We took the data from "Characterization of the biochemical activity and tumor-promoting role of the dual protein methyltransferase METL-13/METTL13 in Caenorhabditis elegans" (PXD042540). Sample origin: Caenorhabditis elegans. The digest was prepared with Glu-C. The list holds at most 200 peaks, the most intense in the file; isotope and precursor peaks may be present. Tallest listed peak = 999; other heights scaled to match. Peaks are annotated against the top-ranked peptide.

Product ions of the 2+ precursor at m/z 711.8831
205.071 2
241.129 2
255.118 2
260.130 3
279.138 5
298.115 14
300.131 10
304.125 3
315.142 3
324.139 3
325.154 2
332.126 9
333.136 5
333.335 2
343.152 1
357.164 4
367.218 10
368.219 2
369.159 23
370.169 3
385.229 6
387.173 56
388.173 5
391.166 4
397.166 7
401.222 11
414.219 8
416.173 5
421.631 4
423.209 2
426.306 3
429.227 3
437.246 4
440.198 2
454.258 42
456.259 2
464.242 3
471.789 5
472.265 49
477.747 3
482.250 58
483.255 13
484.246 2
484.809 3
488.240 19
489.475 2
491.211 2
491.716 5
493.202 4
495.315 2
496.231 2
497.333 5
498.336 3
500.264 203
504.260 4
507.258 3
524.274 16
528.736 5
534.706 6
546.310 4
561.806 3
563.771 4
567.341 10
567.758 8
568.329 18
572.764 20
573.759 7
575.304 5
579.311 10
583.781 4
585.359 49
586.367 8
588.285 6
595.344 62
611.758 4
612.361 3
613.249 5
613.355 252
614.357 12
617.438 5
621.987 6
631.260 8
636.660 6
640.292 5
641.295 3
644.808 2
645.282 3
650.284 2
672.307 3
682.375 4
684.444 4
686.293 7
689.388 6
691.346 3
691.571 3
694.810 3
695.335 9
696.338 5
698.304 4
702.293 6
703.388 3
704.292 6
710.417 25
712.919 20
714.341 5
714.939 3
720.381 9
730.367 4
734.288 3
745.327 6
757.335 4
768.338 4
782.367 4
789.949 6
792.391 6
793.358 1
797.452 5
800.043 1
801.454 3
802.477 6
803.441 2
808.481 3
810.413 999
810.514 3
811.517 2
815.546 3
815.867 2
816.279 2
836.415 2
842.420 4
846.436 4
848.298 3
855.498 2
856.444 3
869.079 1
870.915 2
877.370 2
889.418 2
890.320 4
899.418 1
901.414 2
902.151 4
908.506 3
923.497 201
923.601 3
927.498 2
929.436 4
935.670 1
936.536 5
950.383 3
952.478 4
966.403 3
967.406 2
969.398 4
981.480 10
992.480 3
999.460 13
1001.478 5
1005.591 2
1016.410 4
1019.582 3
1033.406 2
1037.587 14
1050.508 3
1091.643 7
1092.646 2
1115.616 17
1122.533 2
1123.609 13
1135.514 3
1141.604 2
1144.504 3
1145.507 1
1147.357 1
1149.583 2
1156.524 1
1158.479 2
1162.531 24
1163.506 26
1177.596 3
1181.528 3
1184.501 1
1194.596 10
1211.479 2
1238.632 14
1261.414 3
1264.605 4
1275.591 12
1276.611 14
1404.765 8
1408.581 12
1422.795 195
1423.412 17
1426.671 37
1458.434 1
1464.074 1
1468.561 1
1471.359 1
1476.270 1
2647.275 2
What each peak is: 488.240 = y4, 810.413 = y7, 923.497 = y8, 1123.609 = y10, 1238.632 = y11, 500.264 = b5, 613.355 = b6, 546.310 = b10^2, 695.335 = y6-H2O, 792.391 = y7-H2O, 595.344 = b6-H2O, 585.359 = a6, 586.367 = a6+i, 614.357 = b6+i, 696.338 = y6-H2O+i
First choice: ALDSIIPPQRPTD, highly likely
Modifications: none
Molecular formula: C62H103N17O21
Monoisotopic mass: 1421.7514 Da
Intensity explained: 58%
Bond coverage: 6 of 12